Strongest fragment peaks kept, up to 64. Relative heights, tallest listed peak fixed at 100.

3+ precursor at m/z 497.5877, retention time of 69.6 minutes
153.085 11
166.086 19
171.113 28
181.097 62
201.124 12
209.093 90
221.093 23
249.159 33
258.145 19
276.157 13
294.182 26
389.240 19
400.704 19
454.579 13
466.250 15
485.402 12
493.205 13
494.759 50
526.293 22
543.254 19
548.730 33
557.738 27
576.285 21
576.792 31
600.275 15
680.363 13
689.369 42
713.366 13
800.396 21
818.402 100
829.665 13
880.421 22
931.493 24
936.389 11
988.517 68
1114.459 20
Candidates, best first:
- EPIYGIEYHLEK [0.99]
Chemical formula: C70H103N15O21; Calculated monoisotopic mass: 1489.7453 Da; Intensity explained: 61%; Species: Ramazzottius varieornatus
Marked peaks: internal GI 171.11, b2-H2O 209.09, internal YG 221.09, y2-H2O 258.15, y2 276.16, y3 389.24, y6-H2O++ 400.70, y11+++ 454.58, y7++ 466.25, y8++ 494.76, y4 526.29, internal IEYH 543.25, y9++ 576.29, y5 689.37, y6-H2O 800.40, y6 818.40, y7 931.49, y8 988.52

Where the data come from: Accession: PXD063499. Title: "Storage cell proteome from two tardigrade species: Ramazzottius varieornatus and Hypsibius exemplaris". The study covers Ramazzottius varieornatus and Hypsibius exemplaris. Experimental condition: material: storage cells; treatment: starved 48 h. Protease for the digest: trypsin. Acquisition: HCD on Orbitrap Exploris 480.